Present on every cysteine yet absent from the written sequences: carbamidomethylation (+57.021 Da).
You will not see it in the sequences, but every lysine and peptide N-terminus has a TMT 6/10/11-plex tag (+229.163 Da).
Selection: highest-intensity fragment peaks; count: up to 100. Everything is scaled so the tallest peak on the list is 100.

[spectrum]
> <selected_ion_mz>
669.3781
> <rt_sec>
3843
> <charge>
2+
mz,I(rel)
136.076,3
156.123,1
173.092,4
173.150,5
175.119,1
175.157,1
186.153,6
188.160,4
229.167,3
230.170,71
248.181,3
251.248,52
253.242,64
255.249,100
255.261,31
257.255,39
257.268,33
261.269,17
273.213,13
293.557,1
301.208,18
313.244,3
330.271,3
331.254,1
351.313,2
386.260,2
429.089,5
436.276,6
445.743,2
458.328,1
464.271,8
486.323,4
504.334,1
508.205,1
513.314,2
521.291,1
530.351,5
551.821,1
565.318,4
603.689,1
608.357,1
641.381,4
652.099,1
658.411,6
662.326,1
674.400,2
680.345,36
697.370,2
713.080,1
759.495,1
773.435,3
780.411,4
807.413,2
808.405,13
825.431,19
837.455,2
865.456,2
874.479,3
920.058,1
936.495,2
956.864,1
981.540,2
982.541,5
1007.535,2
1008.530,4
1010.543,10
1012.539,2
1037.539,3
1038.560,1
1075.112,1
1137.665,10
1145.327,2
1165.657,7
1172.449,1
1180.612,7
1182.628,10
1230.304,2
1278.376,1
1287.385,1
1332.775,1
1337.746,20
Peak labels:
ion	m/z
y2	173.092
y3	530.351
y4	658.411
y5	773.435
y6	874.479
y7	1037.539
b1	301.208
b2	464.271
b3	565.318
b4	680.345
b5	808.405
b6	1165.657
y4-NH3	641.381
a1	273.213
a2	436.276
a5	780.411
a6	1137.665
parent	1337.746
imm Y	136.076
intact tag	230.170
Ranking:
- AYTDQKPG	99%
Modified residues: only the fixed ones
Theoretical neutral mass: 1336.7393 Da
Precursor mass error: +1.8 ppm
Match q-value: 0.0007
Protein match: Phosphoglucomutase 1 (A0A3Q2CA10)
Taxon: Cyprinodon variegatus
Measured neutral mass: 1336.742 Da
Cleavage: one end was not made by the enzyme
Order taken from the database: P7-G8

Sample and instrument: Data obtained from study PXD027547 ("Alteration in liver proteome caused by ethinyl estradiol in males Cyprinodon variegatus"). This one is from Cyprinodon variegatus. The sample: run type: fraction series; material: liver; sex: male; TMT mix: 5 ethinyl estradiol 100 ng/L pools and 5 solvent control (DMSO) pools; time: 7 days exposure. Proteins were subjected to digestion with trypsin. Mass spectrometer: LTQ Orbitrap Elite.